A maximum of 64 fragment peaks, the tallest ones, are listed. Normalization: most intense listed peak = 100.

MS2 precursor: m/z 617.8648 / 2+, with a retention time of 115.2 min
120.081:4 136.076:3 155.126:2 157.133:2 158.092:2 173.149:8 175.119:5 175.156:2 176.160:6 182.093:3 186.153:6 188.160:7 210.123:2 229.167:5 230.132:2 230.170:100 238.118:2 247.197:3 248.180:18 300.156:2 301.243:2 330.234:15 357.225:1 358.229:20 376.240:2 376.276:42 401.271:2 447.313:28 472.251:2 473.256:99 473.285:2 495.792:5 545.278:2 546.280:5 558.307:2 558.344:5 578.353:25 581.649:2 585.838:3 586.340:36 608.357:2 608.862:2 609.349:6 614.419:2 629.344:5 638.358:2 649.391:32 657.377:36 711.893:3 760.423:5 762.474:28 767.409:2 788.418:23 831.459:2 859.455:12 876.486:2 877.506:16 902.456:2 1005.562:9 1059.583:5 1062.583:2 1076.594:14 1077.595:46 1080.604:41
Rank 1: (tmt)-QDIAMAK(tmt) (confidence 99%)
Modified residues: a TMT 6/10/11-plex tag on the N-terminus and a TMT 6/10/11-plex tag on K7; Chemical formula: C48[13C]8H97N11[15N]2O15S; Error: -0.5 ppm; Intensity explained: 68%; Bond coverage: 6 of 6; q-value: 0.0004; From protein: Signal recognition particle receptor subunit beta (SRPRB, Q9Y5M8); Measured neutral mass: 1233.715 Da; Order not fixed by the main ion series: none
Peak labels:
120.081 4 ?
136.076 3 ?
155.126 2 ?
157.133 2 ?
158.092 2 ?
173.149 8 ?
175.119 5 ?
175.156 2 ?
176.160 6 ?
182.093 3 ?
186.153 6 ?
188.160 7 ?
210.123 2 ?
229.167 5 ?
230.132 2 ?
230.170 100 tag ion
238.118 2 ?
247.197 3 ?
248.180 18 ?
300.156 2 int(DIA)
301.243 2 ?
330.234 15 a(1)
357.225 1 ?
358.229 20 b(1)
376.240 2 ?
376.276 42 y(1)
401.271 2 ?
447.313 28 y(2)
472.251 2 ?
473.256 99 b(2)
473.285 2 ?
495.792 5 ?
545.278 2 ?
546.280 5 ?
558.307 2 ?
558.344 5 a(3)
578.353 25 y(3)
581.649 2 ?
585.838 3 ?
586.340 36 b(3)
608.357 2 ?
608.862 2 precursor-18^2
609.349 6 precursor-17^2
614.419 2 ?
629.344 5 ?
638.358 2 ?
649.391 32 y(4)
657.377 36 b(4)
711.893 3 ?
760.423 5 a(5)
762.474 28 y(5)
767.409 2 ?
788.418 23 b(5)
831.459 2 a(6)
859.455 12 b(6)
876.486 2 ?
877.506 16 y(6)
902.456 2 ?
1005.562 9 ?
1059.583 5 ?
1062.583 2 ?
1076.594 14 ?
1077.595 46 ?
1080.604 41 ?

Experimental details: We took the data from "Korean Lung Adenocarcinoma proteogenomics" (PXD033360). Derived from Homo sapiens. Sample details: material: lung tissue; clinical group: never-smoker lung adenocarcinoma without EGFR or ALK alteration; extract: tryptic peptides, high-pH reversed-phase fraction, global proteome; fraction: 18. Protease for the digest: trypsin. Data were collected with HCD fragmentation on Q Exactive.